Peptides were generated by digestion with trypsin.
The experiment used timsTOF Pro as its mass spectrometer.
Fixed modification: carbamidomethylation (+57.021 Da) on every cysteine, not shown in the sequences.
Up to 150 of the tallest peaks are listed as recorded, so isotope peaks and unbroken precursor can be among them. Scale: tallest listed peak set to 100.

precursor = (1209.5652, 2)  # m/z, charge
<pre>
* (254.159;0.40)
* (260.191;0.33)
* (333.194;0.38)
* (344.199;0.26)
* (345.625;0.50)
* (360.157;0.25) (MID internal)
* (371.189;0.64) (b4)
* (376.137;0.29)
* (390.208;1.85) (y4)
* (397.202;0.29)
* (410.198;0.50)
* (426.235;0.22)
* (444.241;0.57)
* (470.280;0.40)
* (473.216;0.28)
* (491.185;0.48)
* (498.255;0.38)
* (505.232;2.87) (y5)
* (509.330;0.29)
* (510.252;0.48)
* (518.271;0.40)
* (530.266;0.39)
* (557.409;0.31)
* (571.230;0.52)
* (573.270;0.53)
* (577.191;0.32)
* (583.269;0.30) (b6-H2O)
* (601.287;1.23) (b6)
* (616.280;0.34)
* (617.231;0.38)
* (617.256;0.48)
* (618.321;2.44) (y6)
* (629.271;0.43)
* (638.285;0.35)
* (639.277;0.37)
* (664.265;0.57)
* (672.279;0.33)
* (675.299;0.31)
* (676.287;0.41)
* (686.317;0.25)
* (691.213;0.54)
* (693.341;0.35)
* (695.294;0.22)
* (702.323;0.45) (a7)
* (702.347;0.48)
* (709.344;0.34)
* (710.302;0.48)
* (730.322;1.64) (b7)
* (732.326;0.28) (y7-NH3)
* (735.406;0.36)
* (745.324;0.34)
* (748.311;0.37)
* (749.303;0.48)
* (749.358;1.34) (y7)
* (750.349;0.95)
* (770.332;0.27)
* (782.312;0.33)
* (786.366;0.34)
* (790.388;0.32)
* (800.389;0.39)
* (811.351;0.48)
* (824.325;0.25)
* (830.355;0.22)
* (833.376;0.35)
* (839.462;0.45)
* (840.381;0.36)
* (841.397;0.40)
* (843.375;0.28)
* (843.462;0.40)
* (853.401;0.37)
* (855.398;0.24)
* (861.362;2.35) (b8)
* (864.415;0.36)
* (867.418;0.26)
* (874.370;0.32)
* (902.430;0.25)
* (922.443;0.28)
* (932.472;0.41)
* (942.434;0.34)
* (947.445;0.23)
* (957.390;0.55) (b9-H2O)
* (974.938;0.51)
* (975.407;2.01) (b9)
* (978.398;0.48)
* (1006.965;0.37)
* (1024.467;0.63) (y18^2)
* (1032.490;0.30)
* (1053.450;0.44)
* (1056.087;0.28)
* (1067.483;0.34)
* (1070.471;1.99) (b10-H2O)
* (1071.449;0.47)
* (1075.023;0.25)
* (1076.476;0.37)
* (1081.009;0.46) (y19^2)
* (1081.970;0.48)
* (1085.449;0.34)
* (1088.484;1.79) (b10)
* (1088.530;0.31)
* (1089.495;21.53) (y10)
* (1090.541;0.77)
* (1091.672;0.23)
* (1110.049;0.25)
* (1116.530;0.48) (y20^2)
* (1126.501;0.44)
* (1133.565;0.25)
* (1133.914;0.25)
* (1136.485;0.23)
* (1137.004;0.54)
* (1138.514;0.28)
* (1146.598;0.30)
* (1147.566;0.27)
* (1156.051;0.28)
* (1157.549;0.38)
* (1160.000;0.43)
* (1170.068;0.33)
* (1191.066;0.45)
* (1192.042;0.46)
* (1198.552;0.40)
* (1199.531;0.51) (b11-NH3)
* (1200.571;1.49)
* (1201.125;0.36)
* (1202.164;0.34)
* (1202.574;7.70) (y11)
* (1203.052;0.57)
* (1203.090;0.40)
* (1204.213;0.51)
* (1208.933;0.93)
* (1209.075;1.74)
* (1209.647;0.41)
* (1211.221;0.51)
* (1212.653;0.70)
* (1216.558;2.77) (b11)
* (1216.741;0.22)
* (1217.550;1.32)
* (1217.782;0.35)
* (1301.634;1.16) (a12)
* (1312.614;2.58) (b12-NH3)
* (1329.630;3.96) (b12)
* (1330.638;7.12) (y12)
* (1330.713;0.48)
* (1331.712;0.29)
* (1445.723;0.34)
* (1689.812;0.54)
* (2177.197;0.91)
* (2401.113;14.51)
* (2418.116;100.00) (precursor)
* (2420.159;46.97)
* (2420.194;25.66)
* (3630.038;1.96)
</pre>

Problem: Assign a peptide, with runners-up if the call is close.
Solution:
* GEALTEEMNIQLPENMIDGSAR, 99%

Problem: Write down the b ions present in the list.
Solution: b4, b6, b7, b8, b9, b10, b11 and b12.